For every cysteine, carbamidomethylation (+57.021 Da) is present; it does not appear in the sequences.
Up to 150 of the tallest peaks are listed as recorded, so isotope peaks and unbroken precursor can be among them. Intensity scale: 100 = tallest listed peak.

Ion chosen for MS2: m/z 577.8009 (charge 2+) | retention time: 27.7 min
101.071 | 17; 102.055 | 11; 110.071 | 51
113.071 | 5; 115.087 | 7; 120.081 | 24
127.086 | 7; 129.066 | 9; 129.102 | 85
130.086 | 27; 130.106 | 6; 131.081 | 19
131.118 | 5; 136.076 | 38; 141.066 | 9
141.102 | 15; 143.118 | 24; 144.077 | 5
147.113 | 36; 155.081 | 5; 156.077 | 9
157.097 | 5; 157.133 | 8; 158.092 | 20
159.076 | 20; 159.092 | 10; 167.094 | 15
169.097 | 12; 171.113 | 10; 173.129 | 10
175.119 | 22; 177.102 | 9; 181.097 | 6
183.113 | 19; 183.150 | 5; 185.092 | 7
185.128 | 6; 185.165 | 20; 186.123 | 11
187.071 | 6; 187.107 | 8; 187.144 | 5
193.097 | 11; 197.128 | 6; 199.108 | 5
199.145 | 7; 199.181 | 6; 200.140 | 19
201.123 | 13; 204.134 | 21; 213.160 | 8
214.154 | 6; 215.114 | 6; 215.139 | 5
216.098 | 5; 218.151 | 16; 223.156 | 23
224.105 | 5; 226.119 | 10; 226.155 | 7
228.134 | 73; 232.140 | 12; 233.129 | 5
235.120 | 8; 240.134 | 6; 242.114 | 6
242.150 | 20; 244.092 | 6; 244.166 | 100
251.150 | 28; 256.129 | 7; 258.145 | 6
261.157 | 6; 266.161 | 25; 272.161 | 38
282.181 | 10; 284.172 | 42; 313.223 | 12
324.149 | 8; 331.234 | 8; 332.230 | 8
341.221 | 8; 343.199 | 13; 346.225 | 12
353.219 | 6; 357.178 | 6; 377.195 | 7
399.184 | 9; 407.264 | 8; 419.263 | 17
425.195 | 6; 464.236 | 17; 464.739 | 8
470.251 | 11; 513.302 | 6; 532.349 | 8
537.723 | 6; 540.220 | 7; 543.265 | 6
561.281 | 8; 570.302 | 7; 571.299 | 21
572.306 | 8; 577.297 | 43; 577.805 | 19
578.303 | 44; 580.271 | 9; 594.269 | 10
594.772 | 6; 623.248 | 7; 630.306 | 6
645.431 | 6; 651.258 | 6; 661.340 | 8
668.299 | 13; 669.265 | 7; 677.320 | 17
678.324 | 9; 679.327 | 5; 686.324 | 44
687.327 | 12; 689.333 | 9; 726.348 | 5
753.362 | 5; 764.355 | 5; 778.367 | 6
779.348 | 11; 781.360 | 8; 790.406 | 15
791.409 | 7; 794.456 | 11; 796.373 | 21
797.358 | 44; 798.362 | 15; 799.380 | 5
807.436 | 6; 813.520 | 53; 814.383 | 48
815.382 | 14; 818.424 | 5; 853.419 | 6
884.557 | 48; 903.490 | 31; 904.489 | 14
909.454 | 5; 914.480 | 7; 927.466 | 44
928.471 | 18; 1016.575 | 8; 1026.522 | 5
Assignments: 147.113 is y1 +K, 284.172 is y2 +H, 470.251 is y3 +W, 571.299 is y4 +T, 686.324 is y5 +D, 814.383 is y6 +Q, 927.466 is y7 +I, 464.236 is y7^2, 129.066 is b2 +AG, 228.134 is b3 +V, 341.221 is b4 +I, 129.102 is y1-H2O, 130.086 is y1-NH3, 266.161 is y2-H2O, 796.373 is y6-H2O, 797.358 is y6-NH3, 399.184 is y6-NH3^2, 909.454 is y7-H2O, 853.419 is b8-H2O, 101.071 is a2, 200.140 is a3, 313.223 is a4, 577.805 is prec^2, 357.178 is int. IQD, 425.195 is int. TWH, 540.220 is int. DTWH, 110.071 is imm(H), 159.092 is imm(W), 130.106 is y1-H2O iso1, 464.739 is y7^2 iso1, 572.306 is y4 iso1, 687.327 is y5 iso1, 798.362 is y6-NH3 iso1, 815.382 is y6 iso1, 928.471 is y7 iso1
Proposed peptide: AGVIQDTWHK
Confidence in the match: very strong
Elemental formula: C52H79N15O15
Calculated monoisotopic mass: 1153.5880 Da
Error: -0.7 ppm
Bond coverage: 8 of 9
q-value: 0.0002
Taxon: Equus caballus
Measured neutral mass: 1153.587 Da

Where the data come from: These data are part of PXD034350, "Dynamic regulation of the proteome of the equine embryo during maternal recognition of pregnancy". The sample originates from Equus caballus. Experimental condition: material: embryo (conceptus). Proteins were proteolysed with trypsin. Recorded with HCD fragmentation (instrument: Q Exactive HF).